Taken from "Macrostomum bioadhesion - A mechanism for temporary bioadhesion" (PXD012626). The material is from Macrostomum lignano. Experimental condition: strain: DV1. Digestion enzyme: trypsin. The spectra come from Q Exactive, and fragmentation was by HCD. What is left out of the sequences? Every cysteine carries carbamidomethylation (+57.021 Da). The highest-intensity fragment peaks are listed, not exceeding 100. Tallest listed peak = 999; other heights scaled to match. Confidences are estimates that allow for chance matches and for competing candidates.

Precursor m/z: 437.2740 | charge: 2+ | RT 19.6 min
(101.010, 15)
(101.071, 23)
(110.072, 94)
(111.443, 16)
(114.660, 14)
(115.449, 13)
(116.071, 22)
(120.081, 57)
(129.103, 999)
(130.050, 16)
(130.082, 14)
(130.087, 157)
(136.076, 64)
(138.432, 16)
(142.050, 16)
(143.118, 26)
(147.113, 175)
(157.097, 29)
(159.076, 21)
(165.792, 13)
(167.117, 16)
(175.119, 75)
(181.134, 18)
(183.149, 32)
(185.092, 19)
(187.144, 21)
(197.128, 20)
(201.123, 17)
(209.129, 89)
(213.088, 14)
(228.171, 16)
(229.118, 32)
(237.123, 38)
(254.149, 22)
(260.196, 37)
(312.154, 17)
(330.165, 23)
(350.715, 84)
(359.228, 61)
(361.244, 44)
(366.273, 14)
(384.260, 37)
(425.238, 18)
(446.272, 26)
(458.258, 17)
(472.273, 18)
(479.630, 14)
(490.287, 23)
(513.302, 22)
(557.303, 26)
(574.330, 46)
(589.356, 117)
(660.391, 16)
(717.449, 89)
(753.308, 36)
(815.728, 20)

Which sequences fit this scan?
* GVKVETIK (99%)

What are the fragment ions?
129.10 -> a(2); 147.11 -> y(1); 130.09 -> y(1)-NH3; 589.36 -> y(5); 717.45 -> y(6); 350.72 -> y(6)-NH3²⁺; 359.23 -> y(6)²⁺; 361.24 -> y(3); 260.20 -> y(2); 384.26 -> b(4); 229.12 -> int(VE); 157.10 -> b(2); 490.29 -> y(4); 330.17 -> int(VET); 513.30 -> b(5); 472.27 -> y(4)-H2O; 458.26 -> int(KVET); 312.15 -> int(VET-H2O); 201.12 -> int(VE-CO); 228.17 -> int(VK)

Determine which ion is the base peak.
m/z 129.103 is labelled a(2), which refers to the first 2 residues (GV), charge 1+, minus CO.